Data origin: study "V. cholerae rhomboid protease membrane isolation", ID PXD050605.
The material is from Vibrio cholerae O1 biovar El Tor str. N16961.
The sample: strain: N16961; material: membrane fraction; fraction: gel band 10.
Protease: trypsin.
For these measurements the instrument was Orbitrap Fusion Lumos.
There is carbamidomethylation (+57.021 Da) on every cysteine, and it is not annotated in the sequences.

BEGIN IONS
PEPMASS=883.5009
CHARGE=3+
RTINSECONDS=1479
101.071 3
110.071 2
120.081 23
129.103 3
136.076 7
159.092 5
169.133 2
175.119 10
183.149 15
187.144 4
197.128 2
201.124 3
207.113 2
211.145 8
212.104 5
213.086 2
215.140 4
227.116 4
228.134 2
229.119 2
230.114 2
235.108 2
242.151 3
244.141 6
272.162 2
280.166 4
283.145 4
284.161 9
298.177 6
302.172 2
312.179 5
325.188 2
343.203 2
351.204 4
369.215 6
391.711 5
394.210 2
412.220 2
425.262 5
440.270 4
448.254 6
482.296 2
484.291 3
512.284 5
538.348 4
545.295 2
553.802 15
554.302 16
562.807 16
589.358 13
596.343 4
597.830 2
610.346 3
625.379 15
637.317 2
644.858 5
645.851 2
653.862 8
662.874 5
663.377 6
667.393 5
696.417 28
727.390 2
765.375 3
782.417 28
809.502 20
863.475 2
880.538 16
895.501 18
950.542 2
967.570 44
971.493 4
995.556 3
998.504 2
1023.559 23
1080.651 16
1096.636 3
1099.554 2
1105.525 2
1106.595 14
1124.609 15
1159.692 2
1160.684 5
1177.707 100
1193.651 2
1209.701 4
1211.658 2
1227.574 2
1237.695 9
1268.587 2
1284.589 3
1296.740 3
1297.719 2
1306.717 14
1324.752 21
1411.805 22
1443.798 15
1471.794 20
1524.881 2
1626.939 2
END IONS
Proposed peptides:
- SRPVNLDLQTISFPISAIASILHR: secure
Mods: none | Chemical formula: C119H198N34O34 | Precursor error: -0.0 ppm | Explained intensity: 87% | Backbone bonds with an ion: 19 of 23 | Protein match: Succinate dehydrogenase cytochrome b556 subunit (VC_2091, Q9KQA9) | Precursor neutral mass: 2647.481 Da | Order taken from the database: S1-R2, P3-N5, S12-F13
Fragment ions:
- 101.071: immonium Q
- 110.071: immonium H
- 120.081: immonium F
- 169.133: internal PV-CO
- 175.119: y1
- 183.149: internal PI-CO
- 187.144: internal TI-CO
- 197.128: internal PV
- 201.124: internal IS
- 207.113: internal SF-CO
- 211.145: internal PI
- 212.104: internal QT-H2O
- 215.140: internal TI
- 227.116: b2-NH3
- 228.134: internal NL
- 229.119: internal LD
- 230.114: internal QT
- 235.108: internal SF
- 242.151: internal LQ
- 244.141: b2
- 272.162: internal ISA
- 280.166: internal PIS-H2O
- 284.161: internal TIS-H2O
- 298.177: internal PIS
- 302.172: internal TIS
- 312.179: y2
- 369.215: internal PISA
- 391.711: b7²⁺
- 425.262: y3
- 448.254: b8²⁺
- 482.296: internal PISAI
- 484.291: y9²⁺
- 512.284: b9²⁺
- 538.348: y4
- 553.802: b10-H2O²⁺
- 554.302: b5
- 562.807: b10²⁺
- 589.358: y11²⁺
- 610.346: b11-H2O²⁺
- 625.379: y5
- 653.862: b12-H2O²⁺
- 667.393: b6
- 696.417: y6
- 727.390: b13-H2O²⁺
- 782.417: b7
- 809.502: y7
- 880.538: y8
- 895.501: b8
- 950.542: y9-NH3
- 967.570: y9
- 1023.559: b9
- 1080.651: y10
- 1106.595: b10-H2O
- 1124.609: b10
- 1159.692: y11-H2O
- 1160.684: y11-NH3
- 1177.707: y11
- 1209.701: a11
- 1237.695: b11
- 1306.717: b12-H2O
- 1324.752: precursor²⁺
- 1411.805: y13
- 1443.798: a13
- 1471.794: b13
- 1524.881: y14